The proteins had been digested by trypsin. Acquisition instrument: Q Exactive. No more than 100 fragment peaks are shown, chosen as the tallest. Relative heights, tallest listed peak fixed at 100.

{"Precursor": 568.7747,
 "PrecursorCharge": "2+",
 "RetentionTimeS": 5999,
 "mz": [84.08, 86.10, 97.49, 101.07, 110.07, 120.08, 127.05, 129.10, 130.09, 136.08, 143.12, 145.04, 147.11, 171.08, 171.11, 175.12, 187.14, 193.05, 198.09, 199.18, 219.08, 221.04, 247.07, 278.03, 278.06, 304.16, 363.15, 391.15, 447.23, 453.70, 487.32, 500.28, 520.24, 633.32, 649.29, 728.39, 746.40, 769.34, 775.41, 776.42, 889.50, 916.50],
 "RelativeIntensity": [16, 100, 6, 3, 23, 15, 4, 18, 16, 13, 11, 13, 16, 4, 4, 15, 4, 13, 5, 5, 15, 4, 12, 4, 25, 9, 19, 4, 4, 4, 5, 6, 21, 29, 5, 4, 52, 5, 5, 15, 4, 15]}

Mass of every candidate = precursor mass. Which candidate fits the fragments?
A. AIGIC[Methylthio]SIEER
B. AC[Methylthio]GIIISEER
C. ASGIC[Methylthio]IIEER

Choice B (AC[Methylthio]GIIISEER). For the b and y ions, the match counts are 3 for A, 9 for B and 2 for C.

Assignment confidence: secure
Matched peaks: [(86.10, "imm. L/I"), (143.12, "int(GI-CO)"), (171.11, "int(GI)"), (175.12, "y1+"), (193.05, "a2+"), (221.04, "b2+"), (278.06, "b3+"), (304.16, "y2+"), (363.15, "a4+"), (391.15, "b4+"), (520.24, "y4+"), (633.32, "y5+"), (728.39, "y6-H2O+"), (746.40, "y6+"), (916.50, "y8+")]